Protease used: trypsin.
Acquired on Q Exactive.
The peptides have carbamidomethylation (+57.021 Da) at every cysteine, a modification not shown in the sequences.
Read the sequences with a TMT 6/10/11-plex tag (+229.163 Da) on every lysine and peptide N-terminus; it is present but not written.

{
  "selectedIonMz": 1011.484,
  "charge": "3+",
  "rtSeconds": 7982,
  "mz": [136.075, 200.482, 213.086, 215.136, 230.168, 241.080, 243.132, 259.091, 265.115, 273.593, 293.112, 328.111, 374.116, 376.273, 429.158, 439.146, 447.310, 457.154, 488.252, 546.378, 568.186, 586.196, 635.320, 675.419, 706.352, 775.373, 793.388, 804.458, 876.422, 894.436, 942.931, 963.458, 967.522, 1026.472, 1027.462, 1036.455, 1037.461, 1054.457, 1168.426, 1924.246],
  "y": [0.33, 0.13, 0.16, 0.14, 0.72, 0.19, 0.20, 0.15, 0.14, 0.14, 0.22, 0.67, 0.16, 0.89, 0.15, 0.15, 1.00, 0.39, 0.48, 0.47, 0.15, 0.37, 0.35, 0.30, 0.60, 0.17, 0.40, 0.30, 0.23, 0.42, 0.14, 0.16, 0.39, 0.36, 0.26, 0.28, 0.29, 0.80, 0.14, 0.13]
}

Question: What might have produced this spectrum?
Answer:
  EEFASTCPDDEEIELAYEQ[Deamidated]VAK (prob. 99%)

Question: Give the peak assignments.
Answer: 136.08 immonium Y, 213.09 int PD, 215.14 int EI-CO, 230.17 intact tag, 241.08 int EE-H2O, 243.13 int EI, 259.09 int EE, 265.12 int YE-CO, 293.11 int YE, 328.11 int PDD, 374.12 int DEE, 376.27 y1, 447.31 y2, 457.15 int PDDE, 488.25 b2, 546.38 y3, 586.20 int PDDEE, 635.32 b3, 675.42 y4, 706.35 b4, 775.37 b5-H2O, 793.39 b5, 804.46 y5, 876.42 b6-H2O, 894.44 b6, 967.52 y6, 1026.47 a7, 1036.46 b7-H2O, 1037.46 b7-H2O iso1, 1054.46 b7

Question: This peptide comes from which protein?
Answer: Chloride intracellular channel protein 1 (CLIC1, O00299), residues 217 to 238.